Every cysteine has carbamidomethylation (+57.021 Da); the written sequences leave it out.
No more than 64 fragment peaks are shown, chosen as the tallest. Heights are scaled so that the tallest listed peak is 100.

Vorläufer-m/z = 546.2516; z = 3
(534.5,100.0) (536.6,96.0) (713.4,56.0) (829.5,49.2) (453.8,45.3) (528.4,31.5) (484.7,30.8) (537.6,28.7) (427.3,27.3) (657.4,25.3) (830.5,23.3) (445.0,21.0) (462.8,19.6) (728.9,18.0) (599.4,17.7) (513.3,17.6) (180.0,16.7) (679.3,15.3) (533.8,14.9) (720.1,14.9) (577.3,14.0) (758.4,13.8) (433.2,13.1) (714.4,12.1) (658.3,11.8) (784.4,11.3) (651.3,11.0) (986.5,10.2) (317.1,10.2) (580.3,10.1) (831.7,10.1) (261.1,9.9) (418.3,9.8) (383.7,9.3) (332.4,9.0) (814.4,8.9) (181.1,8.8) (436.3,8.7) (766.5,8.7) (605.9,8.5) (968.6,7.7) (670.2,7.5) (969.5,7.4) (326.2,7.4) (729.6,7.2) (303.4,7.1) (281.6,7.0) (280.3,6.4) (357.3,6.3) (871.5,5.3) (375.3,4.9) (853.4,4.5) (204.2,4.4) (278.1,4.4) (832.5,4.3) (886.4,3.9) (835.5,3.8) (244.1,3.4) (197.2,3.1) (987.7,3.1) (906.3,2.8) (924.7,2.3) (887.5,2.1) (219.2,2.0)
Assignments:
280.3: y2
599.4: y5
713.4: y6
357.3: y6++
784.4: y7
871.5: y8
436.3: y8++
986.5: y9
580.3: b6
651.3: b7
326.2: b7++
383.7: b8++
853.4: b9
462.8: b10++
577.3: b12++
605.9: b13++
679.3: b14++
728.9: b15++
418.3: b9-H2O++
906.3: b10-H2O
453.8: b10-H2O++
197.2: a2
427.3: y3 or b9++
484.7: y9-H2O++ or y4
766.5: b8 or y7-H2O
714.4: y6 M+1
987.7: y9 M+1
Candidate peptides: {"HSGPNSADSANDGFVR(+6)": "almost certain, 99%"}
PTMs: a heavy SILAC label on R16 | Elemental formula: C60[13C]6H99N23O26 | Precursor mass error: -0.2 ppm | Share of listed intensity explained: 38% | Cleavages seen: 10 of 15 | Protein match: Heterogeneous nuclear ribonucleoprotein F (HNRNPF, P52597) | Protein positions: 99-114 | Measured neutral mass: 1635.733 Da

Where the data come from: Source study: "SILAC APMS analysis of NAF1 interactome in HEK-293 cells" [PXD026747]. The sample originates from Homo sapiens. Proteins were cut into peptides with trypsin. Spectrometer: LTQ Orbitrap Elite. Fragment masses are of low resolution, good to about 0.5 m/z.